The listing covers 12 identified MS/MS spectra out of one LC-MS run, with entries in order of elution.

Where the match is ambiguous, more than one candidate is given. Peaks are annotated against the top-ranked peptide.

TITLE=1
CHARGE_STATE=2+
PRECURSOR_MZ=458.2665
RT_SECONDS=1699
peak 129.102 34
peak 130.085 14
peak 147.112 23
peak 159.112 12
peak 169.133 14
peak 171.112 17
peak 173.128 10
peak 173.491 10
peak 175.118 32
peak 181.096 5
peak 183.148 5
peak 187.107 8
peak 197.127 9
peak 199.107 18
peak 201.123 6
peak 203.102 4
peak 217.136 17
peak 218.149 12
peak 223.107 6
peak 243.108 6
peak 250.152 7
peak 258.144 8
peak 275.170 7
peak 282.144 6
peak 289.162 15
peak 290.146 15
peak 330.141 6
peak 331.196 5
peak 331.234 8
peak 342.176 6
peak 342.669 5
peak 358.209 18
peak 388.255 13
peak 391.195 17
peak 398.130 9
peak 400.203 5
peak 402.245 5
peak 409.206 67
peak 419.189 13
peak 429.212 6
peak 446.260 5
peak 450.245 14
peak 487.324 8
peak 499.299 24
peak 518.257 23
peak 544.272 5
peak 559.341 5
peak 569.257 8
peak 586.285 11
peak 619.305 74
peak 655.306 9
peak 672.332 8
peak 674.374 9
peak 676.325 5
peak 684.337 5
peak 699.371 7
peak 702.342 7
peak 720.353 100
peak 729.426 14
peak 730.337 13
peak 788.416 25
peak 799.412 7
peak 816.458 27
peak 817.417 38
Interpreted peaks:
129.102	y1-H2O
130.085	y1-NH3
147.112	y1
159.112	a2
187.107	b2
258.144	y2-NH3
275.170	y2
388.255	y3
429.212	b4
487.324	y4
729.426	y6
816.458	y7
Top hit: VSNQVLQK
Posterior probability: 90%
Precursor mass error: -0.1 ppm | Observed mass: 914.518 Da

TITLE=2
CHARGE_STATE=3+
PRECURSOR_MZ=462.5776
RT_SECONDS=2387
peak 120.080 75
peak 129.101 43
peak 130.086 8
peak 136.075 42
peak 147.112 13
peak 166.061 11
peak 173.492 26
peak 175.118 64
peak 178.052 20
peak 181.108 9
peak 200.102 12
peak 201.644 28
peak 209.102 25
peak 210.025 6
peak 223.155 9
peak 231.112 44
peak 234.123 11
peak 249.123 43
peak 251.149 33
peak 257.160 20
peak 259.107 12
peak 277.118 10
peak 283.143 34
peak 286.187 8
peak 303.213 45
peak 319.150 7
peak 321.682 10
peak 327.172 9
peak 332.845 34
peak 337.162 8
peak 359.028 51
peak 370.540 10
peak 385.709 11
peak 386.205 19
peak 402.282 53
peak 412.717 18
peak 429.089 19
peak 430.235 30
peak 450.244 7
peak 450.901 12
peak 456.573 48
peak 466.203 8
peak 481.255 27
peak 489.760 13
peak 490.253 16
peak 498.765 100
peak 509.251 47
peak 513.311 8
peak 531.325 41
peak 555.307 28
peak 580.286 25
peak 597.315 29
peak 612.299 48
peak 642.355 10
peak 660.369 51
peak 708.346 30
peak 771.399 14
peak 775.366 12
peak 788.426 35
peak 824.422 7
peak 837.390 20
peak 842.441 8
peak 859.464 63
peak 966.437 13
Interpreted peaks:
120.080	immonium F
175.118	y1
181.108	int(HA-CO)
200.102	int(AQ)
201.644	y3 2+
209.102	int(HA)
223.155	int(LH-CO)
249.123	a2
251.149	int(LH)
257.160	y4-H2O 2+
259.107	b2-H2O
277.118	b2
286.187	y2-NH3
303.213	y2
321.682	y5-H2O 2+
332.845	y8 3+
337.162	int(HAQ)
370.540	y9 3+
385.709	y6-H2O 2+
386.205	y6-NH3 2+
402.282	y3
430.235	y7 2+
450.244	int(LHAQ)
456.573	precursor-H2O 3+
466.203	int(HAQE)
489.760	y8-H2O 2+
490.253	y8-NH3 2+
498.765	y8 2+
509.251	b4-H2O
513.311	y4-H2O
531.325	y4
555.307	y9 2+
580.286	b5-H2O
642.355	y5-H2O
660.369	y5
708.346	b6-H2O
771.399	y6-NH3
788.426	y6
837.390	b7-H2O
842.441	y7-NH3
859.464	y7
966.437	b8-H2O
Top hit: EFLHAQEEVKR
Posterior probability: 99%
Precursor mass error: +0.8 ppm | Observed mass: 1384.711 Da

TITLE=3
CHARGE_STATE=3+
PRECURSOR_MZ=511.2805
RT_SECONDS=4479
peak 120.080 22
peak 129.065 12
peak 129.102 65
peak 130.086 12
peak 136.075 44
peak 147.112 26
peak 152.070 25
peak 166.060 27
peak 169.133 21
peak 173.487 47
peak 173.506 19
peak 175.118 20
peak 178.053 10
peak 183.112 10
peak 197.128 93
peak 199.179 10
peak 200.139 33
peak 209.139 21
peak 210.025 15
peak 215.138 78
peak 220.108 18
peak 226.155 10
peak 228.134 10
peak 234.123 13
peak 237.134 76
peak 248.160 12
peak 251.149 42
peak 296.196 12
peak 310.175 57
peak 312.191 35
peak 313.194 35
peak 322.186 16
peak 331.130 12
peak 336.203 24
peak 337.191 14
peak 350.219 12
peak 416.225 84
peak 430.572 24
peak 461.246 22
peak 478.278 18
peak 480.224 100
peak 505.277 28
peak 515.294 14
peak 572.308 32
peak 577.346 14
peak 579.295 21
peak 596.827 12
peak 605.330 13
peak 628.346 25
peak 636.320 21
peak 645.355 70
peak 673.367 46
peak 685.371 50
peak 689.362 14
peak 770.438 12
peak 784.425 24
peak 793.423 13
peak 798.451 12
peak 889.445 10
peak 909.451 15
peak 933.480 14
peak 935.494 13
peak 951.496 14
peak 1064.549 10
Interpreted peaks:
129.102	y1-H2O
130.086	y1-NH3
147.112	y1
215.138	a2
248.160	y2
312.191	a3
416.225	y3-H2O
430.572	y11 3+
505.277	precursor-H2O 3+
596.827	y10 2+
628.346	y5
645.355	y11 2+
685.371	y6
798.451	y7
1064.549	y9
Top hit: EIPKEHLGPPWTK
Posterior probability: 99%
Precursor mass error: +0.1 ppm | Observed mass: 1530.820 Da
Probable second peptide in the scan: NLLHVTDTGVGM(+15.99)TR, 3+, precursor 510.60. Ions: y1 175.118, b2 228.134, b4 478.278, y4 480.224, b5 577.346, y5 579.295, b7 793.423

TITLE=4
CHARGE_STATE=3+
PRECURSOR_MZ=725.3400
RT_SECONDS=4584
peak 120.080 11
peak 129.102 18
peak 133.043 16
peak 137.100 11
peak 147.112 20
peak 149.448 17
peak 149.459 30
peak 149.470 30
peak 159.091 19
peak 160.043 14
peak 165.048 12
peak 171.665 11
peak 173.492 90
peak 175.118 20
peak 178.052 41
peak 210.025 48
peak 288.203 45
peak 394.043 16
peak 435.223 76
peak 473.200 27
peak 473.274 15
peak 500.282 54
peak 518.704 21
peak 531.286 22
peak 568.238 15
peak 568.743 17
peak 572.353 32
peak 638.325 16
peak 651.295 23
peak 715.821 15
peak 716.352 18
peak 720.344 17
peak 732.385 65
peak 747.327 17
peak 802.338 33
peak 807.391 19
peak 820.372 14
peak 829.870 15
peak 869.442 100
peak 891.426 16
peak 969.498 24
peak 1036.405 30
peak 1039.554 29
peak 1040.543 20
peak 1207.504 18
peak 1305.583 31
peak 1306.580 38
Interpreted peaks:
120.080	immonium F
133.043	immonium C(cam)
175.118	y1
435.223	y8 2+
473.274	y5
518.704	b8 2+
568.238	b9 2+
568.743	b9 2+ iso1
572.353	y6
732.385	y7
869.442	y8
1036.405	b8
1039.554	y10
1305.583	b11
1306.580	b11 iso1
Top hit: FREEPGC(+57.02)C(+57.02)VAVHC(+57.02)VAGLGR
Posterior probability: 90%
Precursor mass error: +0.1 ppm | Observed mass: 2172.998 Da

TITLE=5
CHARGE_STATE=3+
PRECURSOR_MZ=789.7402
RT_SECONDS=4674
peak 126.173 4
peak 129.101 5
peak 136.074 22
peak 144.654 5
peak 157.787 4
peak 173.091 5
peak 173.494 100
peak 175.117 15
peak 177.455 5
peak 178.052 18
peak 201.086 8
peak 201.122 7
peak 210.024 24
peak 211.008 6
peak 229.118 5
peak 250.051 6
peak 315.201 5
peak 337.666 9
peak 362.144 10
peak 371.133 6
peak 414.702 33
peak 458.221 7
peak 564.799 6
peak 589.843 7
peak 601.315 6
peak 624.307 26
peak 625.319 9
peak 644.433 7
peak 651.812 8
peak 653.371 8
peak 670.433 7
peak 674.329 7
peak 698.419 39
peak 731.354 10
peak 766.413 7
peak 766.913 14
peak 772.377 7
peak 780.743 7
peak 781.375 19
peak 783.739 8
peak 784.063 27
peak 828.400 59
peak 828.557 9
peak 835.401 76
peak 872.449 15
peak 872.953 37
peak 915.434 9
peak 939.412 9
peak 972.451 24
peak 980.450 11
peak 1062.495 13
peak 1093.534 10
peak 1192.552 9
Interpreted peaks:
175.117	y1
624.307	y5
653.371	b11 2+
698.419	b6
766.413	b13 2+
783.739	precursor-H2O 3+
784.063	precursor-NH3 3+
835.401	y14 2+
872.449	b15 2+
1062.495	y9
Top hit: RLISVEPRPEQPEPDFQSSR
Posterior probability: 90%
Precursor mass error: +0.4 ppm | Observed mass: 2366.199 Da

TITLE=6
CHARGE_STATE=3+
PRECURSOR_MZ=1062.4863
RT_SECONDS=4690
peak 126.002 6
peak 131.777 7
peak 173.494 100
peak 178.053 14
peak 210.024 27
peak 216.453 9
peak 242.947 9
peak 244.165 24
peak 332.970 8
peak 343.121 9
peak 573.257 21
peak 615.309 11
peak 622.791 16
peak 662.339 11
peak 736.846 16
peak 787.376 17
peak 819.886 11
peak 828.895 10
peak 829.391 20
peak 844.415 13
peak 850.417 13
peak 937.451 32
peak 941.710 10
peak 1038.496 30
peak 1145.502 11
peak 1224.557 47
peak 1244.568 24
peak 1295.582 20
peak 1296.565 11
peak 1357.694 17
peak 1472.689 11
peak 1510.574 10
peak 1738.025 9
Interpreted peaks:
244.165	y2
573.257	b10 2+
615.309	b5
622.791	b11 2+
662.339	y6
736.846	b13 2+
787.376	b14 2+
828.895	b15-H2O 2+
829.391	b15-NH3 2+
844.415	b7
850.417	y8
937.451	y9
1038.496	y10
1145.502	b10
1224.557	y12
1244.568	b11
1295.582	y13
1472.689	b13
Top hit: ERTDLTQGDEVIDTTSEAGETSSTSETTPK
Posterior probability: 90%
Precursor mass error: -0.3 ppm | Observed mass: 3184.437 Da

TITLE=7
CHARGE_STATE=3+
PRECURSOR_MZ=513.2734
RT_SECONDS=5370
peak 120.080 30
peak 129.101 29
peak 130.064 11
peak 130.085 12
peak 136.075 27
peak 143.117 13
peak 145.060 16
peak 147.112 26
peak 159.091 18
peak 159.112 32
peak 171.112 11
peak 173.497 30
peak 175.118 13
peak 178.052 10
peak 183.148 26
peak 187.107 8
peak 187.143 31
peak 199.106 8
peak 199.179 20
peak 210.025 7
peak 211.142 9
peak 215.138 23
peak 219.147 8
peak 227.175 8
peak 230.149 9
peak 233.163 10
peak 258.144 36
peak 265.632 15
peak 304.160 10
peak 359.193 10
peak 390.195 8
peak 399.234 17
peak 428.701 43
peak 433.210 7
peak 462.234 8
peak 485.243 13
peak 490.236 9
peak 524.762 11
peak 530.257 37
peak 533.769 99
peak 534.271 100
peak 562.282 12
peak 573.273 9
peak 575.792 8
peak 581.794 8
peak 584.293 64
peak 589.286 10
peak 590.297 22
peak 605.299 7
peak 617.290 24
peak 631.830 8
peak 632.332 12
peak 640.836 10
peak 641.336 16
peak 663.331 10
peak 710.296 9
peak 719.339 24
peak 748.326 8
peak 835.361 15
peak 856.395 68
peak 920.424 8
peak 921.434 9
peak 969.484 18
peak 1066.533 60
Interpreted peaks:
129.101	y1-H2O
130.085	y1-NH3
143.117	int(GI-CO)
145.060	b2
147.112	y1
159.091	immonium W
171.112	int(GI)
183.148	int(PI-CO)
187.143	int(IT-CO)
199.106	int(TP)
199.179	int(II-CO)
211.142	int(PI)
215.138	int(IT)
227.175	int(II)
230.149	a3
258.144	b3
428.701	y6 2+
462.234	y3
485.243	y7 2+
524.762	y8-H2O 2+
533.769	y8 2+
534.271	y8 2+ iso1
573.273	y4-NH3
584.293	y9 2+
590.297	y4
631.830	b11 2+
632.332	b11 2+ iso1
640.836	y10 2+
641.336	y10 2+ iso1
719.339	y5
856.395	y6
969.484	y7
1066.533	y8
Top hit: SGIITPIHEQWEK
Posterior probability: 99%
Precursor mass error: +3.1 ppm | Observed mass: 1536.798 Da

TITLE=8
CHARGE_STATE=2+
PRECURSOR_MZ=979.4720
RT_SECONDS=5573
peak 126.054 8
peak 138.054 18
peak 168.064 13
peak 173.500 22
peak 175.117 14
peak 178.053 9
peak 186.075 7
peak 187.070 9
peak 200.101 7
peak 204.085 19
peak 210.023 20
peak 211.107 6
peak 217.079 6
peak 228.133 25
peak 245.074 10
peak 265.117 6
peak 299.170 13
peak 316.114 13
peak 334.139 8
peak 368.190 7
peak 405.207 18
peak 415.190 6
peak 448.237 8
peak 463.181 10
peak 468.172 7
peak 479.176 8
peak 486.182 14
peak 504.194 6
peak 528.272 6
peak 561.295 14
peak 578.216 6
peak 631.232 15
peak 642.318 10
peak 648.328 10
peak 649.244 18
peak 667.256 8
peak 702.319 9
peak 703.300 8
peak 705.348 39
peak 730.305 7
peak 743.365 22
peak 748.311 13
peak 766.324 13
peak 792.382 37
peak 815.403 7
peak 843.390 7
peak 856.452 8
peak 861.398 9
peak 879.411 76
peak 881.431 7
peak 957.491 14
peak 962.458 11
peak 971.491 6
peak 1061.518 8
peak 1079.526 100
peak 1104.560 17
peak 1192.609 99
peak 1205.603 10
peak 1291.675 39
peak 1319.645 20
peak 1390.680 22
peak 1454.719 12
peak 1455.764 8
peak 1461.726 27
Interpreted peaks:
175.117	y1
187.070	b2
217.079	int(ES)
245.074	int(DE)
265.117	int(TY)
316.114	b3
405.207	y3
486.182	b5-H2O
504.194	b5
561.295	y5
648.328	y6
649.244	b6-H2O
667.256	b6
705.348	y7
748.311	b7-H2O
766.324	b7
792.382	y8
861.398	b8-H2O
879.411	b8
962.458	y10-H2O
1061.518	b10-H2O
1079.526	b10
1192.609	y12
1291.675	y13
Top hit: ADESTYVLVTSSGSGVTER
Posterior probability: 99%
Precursor mass error: +0.9 ppm | Observed mass: 1956.929 Da

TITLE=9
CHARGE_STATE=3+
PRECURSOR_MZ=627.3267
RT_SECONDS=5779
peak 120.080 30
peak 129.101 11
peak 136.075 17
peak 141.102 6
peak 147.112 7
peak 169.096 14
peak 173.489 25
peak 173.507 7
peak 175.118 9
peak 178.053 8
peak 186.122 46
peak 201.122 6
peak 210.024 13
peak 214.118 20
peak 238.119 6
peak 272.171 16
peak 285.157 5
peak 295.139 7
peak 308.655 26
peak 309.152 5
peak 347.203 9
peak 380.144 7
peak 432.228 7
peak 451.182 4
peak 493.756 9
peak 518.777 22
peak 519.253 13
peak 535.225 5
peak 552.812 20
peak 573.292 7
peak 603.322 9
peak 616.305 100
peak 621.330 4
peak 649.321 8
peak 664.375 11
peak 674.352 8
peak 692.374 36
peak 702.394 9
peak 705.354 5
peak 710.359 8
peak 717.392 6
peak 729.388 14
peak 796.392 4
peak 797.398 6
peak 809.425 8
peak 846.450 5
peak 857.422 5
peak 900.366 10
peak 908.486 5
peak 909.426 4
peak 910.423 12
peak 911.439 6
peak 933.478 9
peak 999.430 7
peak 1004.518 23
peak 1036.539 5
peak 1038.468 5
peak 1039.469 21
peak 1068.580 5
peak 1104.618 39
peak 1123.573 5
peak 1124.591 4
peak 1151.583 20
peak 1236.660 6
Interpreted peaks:
120.080	immonium F
136.075	immonium Y
141.102	int(AP-CO)
169.096	int(AP)
175.118	y1
201.122	int(VT)
308.655	y6 2+
347.203	y3
493.756	b10-H2O 2+
519.253	y5
603.322	b5-H2O
616.305	y6
621.330	b5
664.375	a6
674.352	b6-H2O
692.374	b6
729.388	y7
846.450	b8
933.478	y9
1004.518	b10
1151.583	b11
Top hit: RTYVTAPGTGFLPGDTAR
Posterior probability: 99%
Precursor mass error: -0.3 ppm | Observed mass: 1878.958 Da

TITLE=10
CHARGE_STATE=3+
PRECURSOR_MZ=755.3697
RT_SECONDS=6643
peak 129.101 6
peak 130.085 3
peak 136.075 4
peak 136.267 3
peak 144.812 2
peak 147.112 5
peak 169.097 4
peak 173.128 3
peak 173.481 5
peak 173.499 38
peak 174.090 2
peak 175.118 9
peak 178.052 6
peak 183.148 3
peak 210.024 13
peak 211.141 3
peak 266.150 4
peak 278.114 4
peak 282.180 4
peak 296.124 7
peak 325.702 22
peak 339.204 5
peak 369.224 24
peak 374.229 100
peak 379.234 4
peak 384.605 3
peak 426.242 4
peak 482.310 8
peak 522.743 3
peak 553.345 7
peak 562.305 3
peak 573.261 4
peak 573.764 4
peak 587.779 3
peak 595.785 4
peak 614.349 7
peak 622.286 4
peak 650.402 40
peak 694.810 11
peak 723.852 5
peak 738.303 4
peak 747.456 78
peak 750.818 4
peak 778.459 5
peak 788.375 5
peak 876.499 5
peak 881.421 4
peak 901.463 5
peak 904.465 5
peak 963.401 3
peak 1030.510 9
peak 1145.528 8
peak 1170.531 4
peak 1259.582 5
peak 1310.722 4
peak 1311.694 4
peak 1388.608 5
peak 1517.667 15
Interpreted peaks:
169.097	int(PA)
175.118	y1
266.150	int(PPA)
278.114	b3-H2O
282.180	int(PAL)
296.124	b3
325.702	y6 2+
339.204	int(PLQ)
369.224	y3
374.229	y7 2+
379.234	int(PPAL)
482.310	y4
553.345	y5
573.261	b10 2+
573.764	b10 2+ iso1
650.402	y6
694.810	b12 2+
747.456	y7
750.818	b13-NH3 2+
788.375	b7
876.499	y8
901.463	b8
1030.510	b9
1145.528	b10
1259.582	b11
1388.608	b12
1517.667	b13
Top hit: (-17.03)-QSPLQNHLEDNEEPPALPPR
Posterior probability: 99%
Precursor mass error: +0.2 ppm | Observed mass: 2263.087 Da

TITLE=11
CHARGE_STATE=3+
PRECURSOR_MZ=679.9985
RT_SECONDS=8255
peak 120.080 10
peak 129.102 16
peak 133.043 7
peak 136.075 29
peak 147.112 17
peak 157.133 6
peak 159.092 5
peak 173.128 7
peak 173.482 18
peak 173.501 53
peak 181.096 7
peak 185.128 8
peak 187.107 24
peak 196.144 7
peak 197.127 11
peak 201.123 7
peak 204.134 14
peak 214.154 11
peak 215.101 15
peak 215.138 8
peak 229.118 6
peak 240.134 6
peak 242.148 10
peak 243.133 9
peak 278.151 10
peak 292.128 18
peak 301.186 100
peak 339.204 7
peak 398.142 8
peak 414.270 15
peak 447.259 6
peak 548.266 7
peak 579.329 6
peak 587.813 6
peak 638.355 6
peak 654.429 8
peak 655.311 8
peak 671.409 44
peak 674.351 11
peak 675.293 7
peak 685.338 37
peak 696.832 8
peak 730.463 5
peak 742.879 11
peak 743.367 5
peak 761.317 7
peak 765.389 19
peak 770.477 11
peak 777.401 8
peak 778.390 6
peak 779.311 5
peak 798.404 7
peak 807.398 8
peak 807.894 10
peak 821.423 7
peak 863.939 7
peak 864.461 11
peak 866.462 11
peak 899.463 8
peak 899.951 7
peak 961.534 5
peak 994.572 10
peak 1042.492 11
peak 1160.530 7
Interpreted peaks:
129.102	y1-H2O
133.043	immonium C(cam)
136.075	immonium Y
147.112	y1
187.107	a2
204.134	y2
215.101	b2
301.186	y3
414.270	y4
671.409	y7
761.317	b7-H2O
770.477	y8
779.311	b7
Top hit: DVYQGSEVEC(+57.02)TVGSLLPGK
Posterior probability: 90%
Precursor mass error: +0.6 ppm | Observed mass: 2036.974 Da

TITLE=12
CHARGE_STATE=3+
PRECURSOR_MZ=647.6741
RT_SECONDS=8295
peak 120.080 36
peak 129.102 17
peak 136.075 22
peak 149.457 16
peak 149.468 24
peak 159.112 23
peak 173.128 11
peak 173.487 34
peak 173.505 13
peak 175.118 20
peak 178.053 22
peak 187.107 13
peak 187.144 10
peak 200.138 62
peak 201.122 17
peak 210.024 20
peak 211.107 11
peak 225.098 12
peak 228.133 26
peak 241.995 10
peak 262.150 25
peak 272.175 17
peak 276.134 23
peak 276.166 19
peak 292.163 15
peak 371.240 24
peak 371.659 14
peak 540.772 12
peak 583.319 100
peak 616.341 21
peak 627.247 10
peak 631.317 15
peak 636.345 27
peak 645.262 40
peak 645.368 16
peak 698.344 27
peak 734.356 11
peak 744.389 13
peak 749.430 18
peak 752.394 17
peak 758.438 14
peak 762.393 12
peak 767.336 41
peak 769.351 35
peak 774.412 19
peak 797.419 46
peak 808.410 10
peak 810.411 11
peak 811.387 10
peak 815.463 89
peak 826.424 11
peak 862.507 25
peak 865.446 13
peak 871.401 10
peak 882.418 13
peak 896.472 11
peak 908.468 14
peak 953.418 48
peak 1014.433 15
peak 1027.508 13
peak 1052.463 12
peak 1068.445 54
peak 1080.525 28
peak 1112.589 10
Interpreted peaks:
120.080	immonium F
175.118	y1
272.175	y2
276.134	b2
292.163	y5 2+
371.240	y3
583.319	y5
631.317	b6
698.344	y6
797.419	y7
896.472	y8
1027.508	b10-H2O
Top hit: FQVGQAIEATVVDPDVPR
Posterior probability: 99%
Precursor mass error: +0.1 ppm | Observed mass: 1940.000 Da

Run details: This one is from Mus musculus. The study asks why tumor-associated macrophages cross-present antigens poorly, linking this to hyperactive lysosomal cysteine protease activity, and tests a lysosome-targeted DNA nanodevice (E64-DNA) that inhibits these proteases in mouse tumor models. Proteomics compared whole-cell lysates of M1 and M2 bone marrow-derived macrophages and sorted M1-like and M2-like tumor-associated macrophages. Digestion enzyme: trypsin. Mass spectrometer: Orbitrap Fusion Lumos. Fragmentation method: HCD.